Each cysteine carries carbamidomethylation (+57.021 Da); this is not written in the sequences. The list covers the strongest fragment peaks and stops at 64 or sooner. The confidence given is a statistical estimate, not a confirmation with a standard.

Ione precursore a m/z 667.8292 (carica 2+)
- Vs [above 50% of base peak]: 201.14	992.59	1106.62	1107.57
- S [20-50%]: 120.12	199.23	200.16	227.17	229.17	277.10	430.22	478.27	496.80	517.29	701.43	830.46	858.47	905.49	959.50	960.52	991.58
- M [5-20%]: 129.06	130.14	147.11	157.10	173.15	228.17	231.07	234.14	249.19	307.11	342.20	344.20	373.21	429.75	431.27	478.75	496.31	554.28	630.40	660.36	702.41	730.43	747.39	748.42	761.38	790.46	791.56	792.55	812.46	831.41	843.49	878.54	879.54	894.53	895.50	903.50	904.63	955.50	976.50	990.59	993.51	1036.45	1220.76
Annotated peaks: [(147.11, "y1"), (373.21, "y3"), (430.22, "y4"), (517.29, "y5"), (630.40, "y6"), (701.43, "y7"), (830.46, "y8"), (959.50, "y9"), (1106.62, "y10"), (229.17, "b2"), (905.49, "b8"), (129.06, "y1-18"), (812.46, "y8-18"), (201.14, "a2"), (790.46, "a7"), (120.12, "immonium F"), (431.27, "y4 M+1"), (702.41, "y7 M+1"), (831.41, "y8 M+1"), (960.52, "y9 M+1"), (1107.57, "y10 M+1")]
Possible sequences:
- DIFEEALSGPEK	0.99
Elemental formula: C59H91N13O22; Monoisotopic mass: 1333.6402 Da; Backbone bonds with an ion: 9 of 11; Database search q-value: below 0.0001; Organism: Nitrosopumilus maritimus; Neutral mass: 1333.644 Da

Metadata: The biological source of the sample is Nitrosopumilus maritimus SCM1. Sample conditions: strain: SCM1; material: whole cells; medium: trace metal clean medium with 1 mM ammonia. The digesting enzyme was trypsin. Mass spectrometer used: Orbitrap Fusion. Low-resolution MS/MS; allow 0.5 m/z on fragment masses.